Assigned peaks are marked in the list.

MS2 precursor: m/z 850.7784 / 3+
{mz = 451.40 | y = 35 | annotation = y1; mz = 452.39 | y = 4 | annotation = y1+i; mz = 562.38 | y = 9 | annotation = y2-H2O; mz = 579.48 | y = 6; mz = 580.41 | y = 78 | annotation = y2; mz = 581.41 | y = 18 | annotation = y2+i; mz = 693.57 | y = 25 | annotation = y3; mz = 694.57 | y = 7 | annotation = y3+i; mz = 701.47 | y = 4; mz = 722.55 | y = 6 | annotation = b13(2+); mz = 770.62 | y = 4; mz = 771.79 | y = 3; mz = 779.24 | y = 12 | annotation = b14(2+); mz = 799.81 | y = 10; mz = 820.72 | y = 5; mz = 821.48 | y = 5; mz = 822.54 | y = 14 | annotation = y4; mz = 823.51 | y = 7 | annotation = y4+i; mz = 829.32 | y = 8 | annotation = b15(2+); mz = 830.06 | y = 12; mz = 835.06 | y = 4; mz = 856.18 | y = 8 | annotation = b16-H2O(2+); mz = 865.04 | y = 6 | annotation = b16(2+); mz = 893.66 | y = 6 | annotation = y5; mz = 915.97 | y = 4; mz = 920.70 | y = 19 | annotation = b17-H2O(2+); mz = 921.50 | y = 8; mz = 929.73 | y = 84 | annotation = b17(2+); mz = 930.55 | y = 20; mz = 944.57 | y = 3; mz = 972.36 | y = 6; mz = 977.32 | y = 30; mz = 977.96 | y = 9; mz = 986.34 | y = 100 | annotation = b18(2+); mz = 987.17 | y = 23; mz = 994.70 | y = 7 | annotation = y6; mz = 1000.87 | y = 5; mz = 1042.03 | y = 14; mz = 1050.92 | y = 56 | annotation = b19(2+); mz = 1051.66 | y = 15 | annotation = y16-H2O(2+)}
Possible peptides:
- DSLDPSFTHAMQLLTAEIEK(tmtpro), very likely, 90%
PTMs: a TMTpro tag on K20; Backbone bonds with an ion: 7 of 19; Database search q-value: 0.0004; Protein: KH domain-containing, RNA-binding, signal transduction-associated protein 1 (KHDRBS1, Q07666); Residues: 112-131; Precursor neutral mass: 2549.313 Da; Residues whose order the peaks leave open: D1-L13

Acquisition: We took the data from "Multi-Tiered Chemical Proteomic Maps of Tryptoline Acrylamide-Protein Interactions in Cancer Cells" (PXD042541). Source species: Homo sapiens. Recorded for this sample: strain: Ramos; material: cells. Protein cleavage by trypsin. Fragmented by CID. Expect fragment mass errors of up to 0.5 m/z.